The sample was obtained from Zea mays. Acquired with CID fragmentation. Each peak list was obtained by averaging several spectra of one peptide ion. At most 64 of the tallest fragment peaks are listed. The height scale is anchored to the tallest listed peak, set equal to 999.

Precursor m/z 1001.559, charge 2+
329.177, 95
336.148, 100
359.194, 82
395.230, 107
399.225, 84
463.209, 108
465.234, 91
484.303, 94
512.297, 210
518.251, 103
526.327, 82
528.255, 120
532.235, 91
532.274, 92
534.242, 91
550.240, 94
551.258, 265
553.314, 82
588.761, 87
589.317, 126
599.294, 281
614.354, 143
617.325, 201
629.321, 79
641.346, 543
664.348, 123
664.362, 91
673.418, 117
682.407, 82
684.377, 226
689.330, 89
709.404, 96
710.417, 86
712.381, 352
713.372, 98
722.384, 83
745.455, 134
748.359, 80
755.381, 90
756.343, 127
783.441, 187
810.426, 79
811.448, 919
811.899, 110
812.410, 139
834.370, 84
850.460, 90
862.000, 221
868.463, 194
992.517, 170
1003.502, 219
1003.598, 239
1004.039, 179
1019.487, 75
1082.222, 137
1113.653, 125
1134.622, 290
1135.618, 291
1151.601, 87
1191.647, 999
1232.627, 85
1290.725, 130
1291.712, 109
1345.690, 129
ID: IGEVLEAVGPIIFLSTDTK
Confidence: highly likely, 90%
PTMs: none
Calculated mass: 2001.1034 Da
Intensity explained: 50%
Residues the ladder does not order: I1-V4, P10-F13, S15-K19
Assignments:
329.177, 95 = unassigned
336.148, 100 = unassigned
359.194, 82 = unassigned
395.230, 107 = unassigned
399.225, 84 = b4
463.209, 108 = unassigned
465.234, 91 = unassigned
484.303, 94 = a5
512.297, 210 = b5
518.251, 103 = unassigned
526.327, 82 = unassigned
528.255, 120 = unassigned
532.235, 91 = unassigned
532.274, 92 = unassigned
534.242, 91 = y5-NH3
550.240, 94 = unassigned
551.258, 265 = y5
553.314, 82 = unassigned
588.761, 87 = unassigned
589.317, 126 = unassigned
599.294, 281 = unassigned
614.354, 143 = unassigned
617.325, 201 = unassigned
629.321, 79 = unassigned
641.346, 543 = b6
664.348, 123 = y6
664.362, 91 = unassigned
673.418, 117 = unassigned
682.407, 82 = unassigned
684.377, 226 = a7
689.330, 89 = unassigned
709.404, 96 = unassigned
710.417, 86 = unassigned
712.381, 352 = b7
713.372, 98 = b7 13C
722.384, 83 = unassigned
745.455, 134 = unassigned
748.359, 80 = unassigned
755.381, 90 = unassigned
756.343, 127 = unassigned
783.441, 187 = unassigned
810.426, 79 = unassigned
811.448, 919 = b8
811.899, 110 = unassigned
812.410, 139 = unassigned
834.370, 84 = unassigned
850.460, 90 = b9-H2O
862.000, 221 = unassigned
868.463, 194 = b9
992.517, 170 = parent-H2O^2
1003.502, 219 = unassigned
1003.598, 239 = unassigned
1004.039, 179 = unassigned
1019.487, 75 = unassigned
1082.222, 137 = unassigned
1113.653, 125 = unassigned
1134.622, 290 = y10
1135.618, 291 = y10 13C
1151.601, 87 = unassigned
1191.647, 999 = y11
1232.627, 85 = unassigned
1290.725, 130 = y12
1291.712, 109 = y12 13C
1345.690, 129 = unassigned